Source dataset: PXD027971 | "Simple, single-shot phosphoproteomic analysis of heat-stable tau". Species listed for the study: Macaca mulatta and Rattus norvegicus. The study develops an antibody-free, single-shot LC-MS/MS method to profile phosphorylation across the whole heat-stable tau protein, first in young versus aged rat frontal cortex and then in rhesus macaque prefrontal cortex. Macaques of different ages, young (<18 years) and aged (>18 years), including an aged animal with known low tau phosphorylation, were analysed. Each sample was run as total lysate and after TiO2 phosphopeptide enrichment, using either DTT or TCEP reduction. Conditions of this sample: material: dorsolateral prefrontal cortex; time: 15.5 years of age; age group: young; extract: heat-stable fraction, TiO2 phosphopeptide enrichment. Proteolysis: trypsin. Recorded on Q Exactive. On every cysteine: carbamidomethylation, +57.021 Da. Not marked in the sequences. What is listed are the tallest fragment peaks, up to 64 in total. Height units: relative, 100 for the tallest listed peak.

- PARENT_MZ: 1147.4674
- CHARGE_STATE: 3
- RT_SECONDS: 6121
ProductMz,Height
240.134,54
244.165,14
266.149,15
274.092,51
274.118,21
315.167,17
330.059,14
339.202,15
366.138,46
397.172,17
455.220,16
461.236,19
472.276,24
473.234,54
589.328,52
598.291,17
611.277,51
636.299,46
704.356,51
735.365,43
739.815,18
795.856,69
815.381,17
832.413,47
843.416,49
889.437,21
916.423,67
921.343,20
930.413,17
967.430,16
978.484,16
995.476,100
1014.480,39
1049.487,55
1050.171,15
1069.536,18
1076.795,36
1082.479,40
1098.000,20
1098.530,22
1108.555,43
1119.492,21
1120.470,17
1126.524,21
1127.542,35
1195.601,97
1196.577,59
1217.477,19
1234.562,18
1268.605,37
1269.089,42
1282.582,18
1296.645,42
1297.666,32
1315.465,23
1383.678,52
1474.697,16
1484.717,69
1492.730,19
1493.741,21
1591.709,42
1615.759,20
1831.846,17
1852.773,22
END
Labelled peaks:
461.236 → y4+
589.328 → y5+ +K
704.356 → y6+ +D
832.413 → y7+ +Q
995.476 → y8+ +Y
1108.555 → y9+ +L
1195.601 → y10+ +S
598.291 → y10++
1296.645 → y11+ +T
1383.678 → y12+ +S
1484.717 → y13+ +T
1615.759 → y14+ +M
1831.846 → y16+ +SE
916.423 → y16++
1014.480 → y18++ +PV
1098.000 → y19++ +S[+79.9663]
473.234 → b4+
315.167 → y3-H2O+
815.381 → y7-NH3+
1098.530 → y20-H3PO4++
1268.605 → y23-H3PO4++
455.220 → b4-H2O+
921.343 → b8-H3PO4+
1315.465 → b11-H3PO4+
Top hit: SEKQS[+79.9663]S[+79.9663]PDQVS[+79.9663]PVSEMTSTSLYQDKQEGK
Estimated probability: 80%
Other possibilities: S[+79.9663]EKQSS[+79.9663]PDQVS[+79.9663]PVSEMTSTSLYQDKQEGK (confidence 5%)
The site of the modification is ambiguous.